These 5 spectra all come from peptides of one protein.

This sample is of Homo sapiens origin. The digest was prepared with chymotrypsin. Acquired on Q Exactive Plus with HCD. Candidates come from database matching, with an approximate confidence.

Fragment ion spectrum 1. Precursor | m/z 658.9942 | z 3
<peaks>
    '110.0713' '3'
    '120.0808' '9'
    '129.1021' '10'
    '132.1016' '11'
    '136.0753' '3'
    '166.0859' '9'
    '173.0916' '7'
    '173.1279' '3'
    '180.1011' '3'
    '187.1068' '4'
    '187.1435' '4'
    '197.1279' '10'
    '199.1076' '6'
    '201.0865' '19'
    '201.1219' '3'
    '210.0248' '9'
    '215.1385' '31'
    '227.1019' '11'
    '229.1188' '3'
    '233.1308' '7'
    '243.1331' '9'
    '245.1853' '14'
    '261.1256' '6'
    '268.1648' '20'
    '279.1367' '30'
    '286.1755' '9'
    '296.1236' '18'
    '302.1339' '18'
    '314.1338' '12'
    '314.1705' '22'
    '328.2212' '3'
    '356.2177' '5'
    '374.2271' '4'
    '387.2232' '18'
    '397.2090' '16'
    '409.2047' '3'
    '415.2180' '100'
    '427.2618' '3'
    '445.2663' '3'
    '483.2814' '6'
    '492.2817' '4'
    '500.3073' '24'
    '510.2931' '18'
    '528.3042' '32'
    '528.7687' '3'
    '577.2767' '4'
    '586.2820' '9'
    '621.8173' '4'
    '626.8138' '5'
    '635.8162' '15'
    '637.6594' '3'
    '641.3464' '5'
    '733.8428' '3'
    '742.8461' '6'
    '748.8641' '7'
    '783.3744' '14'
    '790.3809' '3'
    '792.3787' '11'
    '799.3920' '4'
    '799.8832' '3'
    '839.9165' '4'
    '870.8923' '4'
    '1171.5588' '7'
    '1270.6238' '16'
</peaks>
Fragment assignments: a2 215.14, y2 279.14, int PES-H2O 296.12, b11 1270.62, b11^2 635.82, b14-H2O^2 783.37, int PES 314.13, b14^2 792.38, y1 132.10, b10^2 586.28, b2 243.13, b13^2 748.86, b10 1171.56, y2-H2O 261.13, y6-CH4SO 641.35, b11-H2O^2 626.81, b10-H2O^2 577.28, b15-H2O^2 839.92, b9^2 528.77, precursor-CH4SO^3 637.66, y3-CH4SO 328.22
Peptide call: ELRKEVEGDDVPESIM(ox)L (firm, 99%)

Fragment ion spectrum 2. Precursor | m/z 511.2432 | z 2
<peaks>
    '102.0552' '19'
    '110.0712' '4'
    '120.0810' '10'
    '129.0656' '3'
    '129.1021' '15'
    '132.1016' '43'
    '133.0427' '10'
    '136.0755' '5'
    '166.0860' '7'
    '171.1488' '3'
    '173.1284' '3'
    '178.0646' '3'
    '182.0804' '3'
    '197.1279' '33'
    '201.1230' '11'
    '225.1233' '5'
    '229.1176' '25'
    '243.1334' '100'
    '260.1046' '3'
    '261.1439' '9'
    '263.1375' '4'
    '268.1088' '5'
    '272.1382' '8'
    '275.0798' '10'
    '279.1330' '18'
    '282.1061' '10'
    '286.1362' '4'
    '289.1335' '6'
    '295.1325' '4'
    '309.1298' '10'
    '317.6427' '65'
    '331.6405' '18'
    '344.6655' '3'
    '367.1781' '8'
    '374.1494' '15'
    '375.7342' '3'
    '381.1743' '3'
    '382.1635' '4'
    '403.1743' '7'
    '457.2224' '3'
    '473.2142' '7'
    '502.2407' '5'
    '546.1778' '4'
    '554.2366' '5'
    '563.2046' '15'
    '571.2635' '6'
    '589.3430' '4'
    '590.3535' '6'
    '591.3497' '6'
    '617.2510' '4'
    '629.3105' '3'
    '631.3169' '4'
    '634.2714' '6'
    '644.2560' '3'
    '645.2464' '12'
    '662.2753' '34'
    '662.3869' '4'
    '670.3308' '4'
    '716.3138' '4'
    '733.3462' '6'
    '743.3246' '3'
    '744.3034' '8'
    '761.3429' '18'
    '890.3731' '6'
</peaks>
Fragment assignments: y2-H2O 243.13, y1 132.10, b5 662.28, int VE 229.12, Imm-E 102.06, b6 761.34, b5^2 331.64, b4 563.20, int NC(cam)V 374.15, b5-NH3 645.25, int VE-CO 201.12, int NC(cam) 275.08, a1 133.04, b4^2 282.11, y2 261.14, int NC(cam)VV 473.21, b3 403.17, b2 289.13, y6 733.35, precursor-H2O^2 502.24, b4-NH3 546.18, b6^2 381.17, int C(cam)V 260.10, b6-H2O 743.32
Peptide call: C(cam)KNC(cam)VVEL (firm, 99%)

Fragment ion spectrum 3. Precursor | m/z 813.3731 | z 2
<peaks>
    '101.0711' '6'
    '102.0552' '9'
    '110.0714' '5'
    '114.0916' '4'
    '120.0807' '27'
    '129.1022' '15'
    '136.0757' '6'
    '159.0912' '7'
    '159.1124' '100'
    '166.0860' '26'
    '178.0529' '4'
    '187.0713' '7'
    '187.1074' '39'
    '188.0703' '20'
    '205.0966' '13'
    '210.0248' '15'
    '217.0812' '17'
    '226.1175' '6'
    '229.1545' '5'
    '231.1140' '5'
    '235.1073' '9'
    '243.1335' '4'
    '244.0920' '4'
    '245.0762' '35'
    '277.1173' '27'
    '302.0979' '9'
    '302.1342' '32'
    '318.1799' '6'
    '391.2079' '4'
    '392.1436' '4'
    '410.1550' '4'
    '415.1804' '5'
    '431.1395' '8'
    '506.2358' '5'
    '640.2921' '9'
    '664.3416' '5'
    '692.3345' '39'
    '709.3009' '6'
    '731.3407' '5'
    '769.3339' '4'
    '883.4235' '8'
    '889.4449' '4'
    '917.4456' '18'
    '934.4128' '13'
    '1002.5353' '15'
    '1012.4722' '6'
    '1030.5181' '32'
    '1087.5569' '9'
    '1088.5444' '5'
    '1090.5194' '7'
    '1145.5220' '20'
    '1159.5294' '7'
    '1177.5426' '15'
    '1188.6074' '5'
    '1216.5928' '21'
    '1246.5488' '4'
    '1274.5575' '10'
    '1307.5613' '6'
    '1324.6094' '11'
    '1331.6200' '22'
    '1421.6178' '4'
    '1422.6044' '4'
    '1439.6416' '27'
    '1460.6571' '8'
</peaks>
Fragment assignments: a2 159.11, b6 692.33, b2 187.11, int ED 245.08, b3 302.13, y2-H2O 277.12, Imm-F 120.08, y12 1439.64, y1 166.09, b12 1331.62, b11 1216.59, b8 917.45, int ED-CO 217.08, y10 1177.54, y8 934.41, y11 1324.61, int GED 302.10, Imm-E 102.06, b10 1087.56, int FS 235.11, int PQLGED 640.29, b13 1460.66, int GEDE 431.14, int GE 187.07, y9 1090.52, y10-H2O 1159.53, y6 709.30, int PQ 226.12, Imm-Q 101.07, int LGED 415.18, a6 664.34, int DFSR 506.24, y12-NH3 1422.60, int FSR 391.21, y12-H2O 1421.62, y3 410.16, a8 889.44, y3-H2O 392.14
Peptide call: SVDFSRPQLGEDEF (firm, 99%)

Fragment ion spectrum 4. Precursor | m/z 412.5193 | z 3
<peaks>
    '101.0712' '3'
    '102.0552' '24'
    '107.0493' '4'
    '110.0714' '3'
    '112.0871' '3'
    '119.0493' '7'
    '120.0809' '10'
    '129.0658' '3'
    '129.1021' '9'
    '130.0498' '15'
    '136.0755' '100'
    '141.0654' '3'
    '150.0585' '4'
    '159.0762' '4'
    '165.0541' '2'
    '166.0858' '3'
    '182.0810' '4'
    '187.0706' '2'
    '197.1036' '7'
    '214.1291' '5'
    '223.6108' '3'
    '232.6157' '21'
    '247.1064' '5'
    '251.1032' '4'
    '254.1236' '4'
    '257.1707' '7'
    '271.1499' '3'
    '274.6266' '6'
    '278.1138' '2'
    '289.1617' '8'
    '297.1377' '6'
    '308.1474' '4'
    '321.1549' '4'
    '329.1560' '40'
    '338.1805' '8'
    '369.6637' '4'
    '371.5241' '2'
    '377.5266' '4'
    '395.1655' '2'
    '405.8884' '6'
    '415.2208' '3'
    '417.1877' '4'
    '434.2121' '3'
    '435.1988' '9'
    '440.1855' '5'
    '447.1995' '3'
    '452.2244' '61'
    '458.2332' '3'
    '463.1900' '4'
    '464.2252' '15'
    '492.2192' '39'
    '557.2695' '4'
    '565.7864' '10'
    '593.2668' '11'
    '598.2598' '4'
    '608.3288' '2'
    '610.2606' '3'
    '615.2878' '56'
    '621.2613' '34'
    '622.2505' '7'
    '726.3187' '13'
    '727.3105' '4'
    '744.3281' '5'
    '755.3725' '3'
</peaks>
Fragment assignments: Imm-Y 136.08, y3 452.22, y4 615.29, b3 329.16, b4 492.22, b5 621.26, Imm-E 102.06, a4 464.23, y5-H2O 726.32, a5 593.27, y3-NH3 435.20, y2 338.18, b2-NH3 197.10, y5 744.33, b2 214.13, y1 182.08, y4-NH3 598.26, y2-NH3 321.15, y4^2 308.15, y3-H2O 434.21, int NR 271.15, Imm-R-NH3 112.09, int YN 278.11
Peptide call: GRDYEYNRY (firm, 99%)

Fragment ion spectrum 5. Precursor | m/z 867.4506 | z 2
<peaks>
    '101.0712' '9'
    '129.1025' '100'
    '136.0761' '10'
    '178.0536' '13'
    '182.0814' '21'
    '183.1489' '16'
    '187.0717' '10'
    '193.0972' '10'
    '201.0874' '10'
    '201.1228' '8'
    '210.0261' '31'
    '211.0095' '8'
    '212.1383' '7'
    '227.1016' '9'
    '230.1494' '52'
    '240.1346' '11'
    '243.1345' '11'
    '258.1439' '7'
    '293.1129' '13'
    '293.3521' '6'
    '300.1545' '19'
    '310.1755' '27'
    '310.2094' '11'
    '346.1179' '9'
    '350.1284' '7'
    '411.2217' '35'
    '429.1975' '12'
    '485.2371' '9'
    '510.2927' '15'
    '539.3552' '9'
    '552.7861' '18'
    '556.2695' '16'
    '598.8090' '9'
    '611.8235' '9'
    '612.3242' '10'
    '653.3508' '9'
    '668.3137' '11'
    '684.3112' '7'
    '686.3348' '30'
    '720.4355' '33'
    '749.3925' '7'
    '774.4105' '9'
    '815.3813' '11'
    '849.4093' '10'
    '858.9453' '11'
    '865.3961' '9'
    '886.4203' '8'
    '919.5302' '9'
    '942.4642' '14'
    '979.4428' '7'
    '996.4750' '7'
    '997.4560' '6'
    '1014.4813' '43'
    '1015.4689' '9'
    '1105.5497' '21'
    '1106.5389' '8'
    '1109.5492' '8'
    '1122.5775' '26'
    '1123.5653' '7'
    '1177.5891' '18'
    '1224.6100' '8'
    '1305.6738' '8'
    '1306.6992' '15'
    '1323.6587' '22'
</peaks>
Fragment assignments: int TK 230.15, b9 1014.48, y3 411.22, y6 720.44, b6 686.33, y2 310.18, b12 1323.66, y1 182.08, b3 300.15, y10 1177.59, b10^2 556.27, y4 510.29, b4 429.20, int EK-H2O 240.13, b6-H2O 668.31, precursor-NH3^2 858.95, b7 815.38, int EL 243.13, b2 187.07, Imm-Y 136.08, int EA 201.09, int PIVTK 539.36, y8 919.53, Imm-Q 101.07, y11^2 653.35, y13^2 774.41, b8 886.42, int VT 201.12, b12-H2O 1305.67, b11 1224.61, b9-H2O 996.48, int TK-H2O 212.14, int EK 258.14, b9-NH3 997.46
Peptide call: GELEKEEAQPIVTKY (firm, 99%)

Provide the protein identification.
Heterogeneous nuclear ribonucleoprotein U-like protein 2 (HNRNPUL2, Q1KMD3).

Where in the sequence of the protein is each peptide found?
SVDFSRPQLGEDEF (319-332), CKNCVVEL (405-412), ELRKEVEGDDVPESIML (574-590), GELEKEEAQPIVTKY (611-625), GRDYEYNRY (703-711).

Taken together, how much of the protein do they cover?
Sequence coverage: 63/747 residues, 8%.